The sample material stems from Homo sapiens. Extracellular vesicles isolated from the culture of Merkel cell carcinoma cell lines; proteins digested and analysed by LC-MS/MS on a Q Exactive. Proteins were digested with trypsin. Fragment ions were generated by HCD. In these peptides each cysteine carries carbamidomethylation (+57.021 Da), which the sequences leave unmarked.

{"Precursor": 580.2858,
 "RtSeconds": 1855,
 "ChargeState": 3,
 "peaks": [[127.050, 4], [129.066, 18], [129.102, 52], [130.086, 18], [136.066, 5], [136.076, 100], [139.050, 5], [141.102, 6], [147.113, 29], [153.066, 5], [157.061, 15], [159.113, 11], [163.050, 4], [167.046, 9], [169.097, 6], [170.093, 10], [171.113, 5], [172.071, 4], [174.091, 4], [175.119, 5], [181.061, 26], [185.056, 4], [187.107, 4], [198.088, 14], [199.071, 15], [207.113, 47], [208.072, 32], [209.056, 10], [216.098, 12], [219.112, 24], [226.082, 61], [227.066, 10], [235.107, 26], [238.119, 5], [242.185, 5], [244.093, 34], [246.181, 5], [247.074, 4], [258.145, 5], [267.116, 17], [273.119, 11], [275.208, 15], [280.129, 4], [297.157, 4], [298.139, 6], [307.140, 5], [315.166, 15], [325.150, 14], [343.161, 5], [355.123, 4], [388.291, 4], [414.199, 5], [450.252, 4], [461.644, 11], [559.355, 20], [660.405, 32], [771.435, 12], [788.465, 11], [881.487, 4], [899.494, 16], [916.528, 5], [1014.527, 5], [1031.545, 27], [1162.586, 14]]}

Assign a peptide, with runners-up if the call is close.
{"[+42.0106]-NSVAYMDQQTGNLKK": "secure"}

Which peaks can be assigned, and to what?
129.066 = a1; 129.102 = y1-H2O; 130.086 = y1-NH3; 136.076 = imm(Y); 147.113 = y1; 157.061 = b1; 159.113 = SV-CO internal; 169.097 = SV-H2O internal; 171.113 = VA internal; 172.071 = GN internal; 187.107 = SV internal; 207.113 = AY-CO internal; 216.098 = a2; 226.082 = b2-H2O; 227.066 = b2-NH3; 235.107 = AY internal; 242.185 = LK internal; 244.093 = b2; 247.074 = MD internal; 258.145 = SVA internal; 273.119 = TGN internal; 275.208 = y2; 315.166 = a3; 325.150 = b3-H2O; 343.161 = b3; 388.291 = y3; 414.199 = b4; 450.252 = y8-NH3^2; 559.355 = y5; 660.405 = y6; 771.435 = y7-NH3; 788.465 = y7; 899.494 = y8-NH3; 916.528 = y8; 1014.527 = y9-NH3; 1031.545 = y9; 1162.586 = y10

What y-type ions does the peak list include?
y1, y2, y3, y5, y6, y7, y8, y9 and y10.

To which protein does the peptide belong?
Collagen alpha-1(I) chain (COL1A1, P02452), residues 1372 to 1386.

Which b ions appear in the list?
b1, b2, b3 and b4.